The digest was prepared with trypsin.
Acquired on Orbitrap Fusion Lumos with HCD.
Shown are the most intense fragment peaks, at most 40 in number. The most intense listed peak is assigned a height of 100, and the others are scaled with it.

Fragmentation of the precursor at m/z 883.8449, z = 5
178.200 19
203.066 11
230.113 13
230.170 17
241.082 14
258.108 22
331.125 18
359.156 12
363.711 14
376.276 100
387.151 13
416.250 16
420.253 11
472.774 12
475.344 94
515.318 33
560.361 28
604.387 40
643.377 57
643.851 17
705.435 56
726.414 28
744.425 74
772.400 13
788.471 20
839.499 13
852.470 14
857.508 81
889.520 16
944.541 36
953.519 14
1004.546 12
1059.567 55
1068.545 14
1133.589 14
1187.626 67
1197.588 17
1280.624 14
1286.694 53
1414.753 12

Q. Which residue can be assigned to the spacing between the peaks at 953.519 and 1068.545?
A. Measured gap 115.026 versus residue mass 115.027: a match to aspartate (D).

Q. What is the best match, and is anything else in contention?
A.
1. (tmt)-WVQTLSDQVQEELQSSQVTQELTALM(ox)EDTM(ox)TEVK(tmt) [0.99]

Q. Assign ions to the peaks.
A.
203.066: int SD
230.113: int QT
230.170: whole tag
258.108: int QE
331.125: int SDQ
359.156: int TQE
376.276: y1
387.151: int QEE
416.250: b1
475.344: y2
515.318: b2
604.387: y3
643.377: b3
705.435: y4
726.414: b4-H2O
744.425: b4
788.471: y5-CH4SO
839.499: b5-H2O
852.470: y5
857.508: b5
889.520: y6-CH4SO
944.541: b6
953.519: y6
1004.546: y7-CH4SO
1059.567: b7
1068.545: y7
1133.589: y8-CH4SO
1187.626: b8
1197.588: y8
1280.624: y9-CH4SO
1286.694: b9
1414.753: b10